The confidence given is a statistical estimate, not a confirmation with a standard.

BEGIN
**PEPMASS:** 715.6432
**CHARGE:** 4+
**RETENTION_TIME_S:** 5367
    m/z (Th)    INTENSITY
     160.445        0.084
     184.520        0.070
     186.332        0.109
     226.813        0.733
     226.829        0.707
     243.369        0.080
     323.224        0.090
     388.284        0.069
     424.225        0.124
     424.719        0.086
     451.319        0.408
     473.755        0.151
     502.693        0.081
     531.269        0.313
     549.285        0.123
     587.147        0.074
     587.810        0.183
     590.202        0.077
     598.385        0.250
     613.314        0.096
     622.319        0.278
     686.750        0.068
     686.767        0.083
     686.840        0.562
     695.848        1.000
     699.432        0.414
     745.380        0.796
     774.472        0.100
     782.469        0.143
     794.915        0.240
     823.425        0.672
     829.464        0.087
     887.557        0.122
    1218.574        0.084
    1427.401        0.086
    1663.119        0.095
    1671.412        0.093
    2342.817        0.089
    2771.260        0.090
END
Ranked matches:
- [TMTpro]-YHQNVDLSEVVGLAALM[Oxidation]TFK[TMTpro] - 99%
Modified residues: a TMTpro tag on the N-terminus, oxidation on M17 and a TMTpro tag on K20
Chemical formula: C117[13C]14H209N27[15N]4O37S
Monoisotopic mass: 2858.5497 Da
Error: -2.1 ppm
Backbone bonds with an ion: 11 of 19
From protein: Glutamate dehydrogenase (Bd0717, Q6MPX2)
Species: Bdellovibrio bacteriovorus
Neutral mass: 2858.544 Da
Stretches of unproven order: Y1-N4, S8-E9, L13-M17
Fragment ions: 451.32 is y1; 598.39 is y2; 699.43 is y3; 424.23 is b4²⁺; 473.76 is b5²⁺; 531.27 is b6²⁺; 587.81 is b7²⁺; 695.85 is b9²⁺; 745.38 is b10²⁺; 794.92 is b11²⁺; 823.43 is b12²⁺; 782.47 is y4-CH4SO; 622.32 is b8-H2O²⁺; 686.84 is b9-H2O²⁺

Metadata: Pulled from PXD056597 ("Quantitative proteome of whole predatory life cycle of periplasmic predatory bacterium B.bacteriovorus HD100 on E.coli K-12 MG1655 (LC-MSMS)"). The sample is from Bdellovibrio bacteriovorus HD100. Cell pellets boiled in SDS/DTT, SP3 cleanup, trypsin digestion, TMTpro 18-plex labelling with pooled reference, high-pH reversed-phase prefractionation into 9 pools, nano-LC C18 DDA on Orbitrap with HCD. The proteins underwent trypsin digestion. Tandem mass spectra were obtained on Orbitrap Fusion Lumos.